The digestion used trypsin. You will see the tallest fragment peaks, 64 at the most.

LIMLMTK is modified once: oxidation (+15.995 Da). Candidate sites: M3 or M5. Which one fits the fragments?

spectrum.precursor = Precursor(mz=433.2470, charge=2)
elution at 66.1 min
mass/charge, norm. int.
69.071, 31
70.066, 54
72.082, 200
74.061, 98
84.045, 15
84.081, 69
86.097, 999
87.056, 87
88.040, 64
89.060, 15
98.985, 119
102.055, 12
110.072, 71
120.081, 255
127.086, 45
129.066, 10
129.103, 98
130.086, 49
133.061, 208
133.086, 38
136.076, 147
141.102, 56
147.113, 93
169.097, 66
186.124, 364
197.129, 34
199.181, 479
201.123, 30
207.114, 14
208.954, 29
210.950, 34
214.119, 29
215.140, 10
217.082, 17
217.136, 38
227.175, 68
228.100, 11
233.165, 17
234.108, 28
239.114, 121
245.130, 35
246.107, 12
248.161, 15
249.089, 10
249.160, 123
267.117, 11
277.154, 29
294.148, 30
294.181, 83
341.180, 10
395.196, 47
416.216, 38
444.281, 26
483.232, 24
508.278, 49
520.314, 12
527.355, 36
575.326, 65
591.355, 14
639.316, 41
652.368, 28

It is M5, and not M3, that fits y3 at 395.196 and y4 at 508.278. M5 is the modified position, so the peptide reads LIMLM(+15.99)TK.

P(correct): 0.99
Fragment annotation: 74.061 [imm. T], 84.081 [imm. K-17], 86.097 [imm. L/I], 129.103 [y1-18], 130.086 [y1-17], 147.113 [y1], 199.181 [a2], 227.175 [b2], 248.161 [y2], 395.196 [y3], 444.281 [y4-64], 508.278 [y4], 575.326 [y5-64], 639.316 [y5]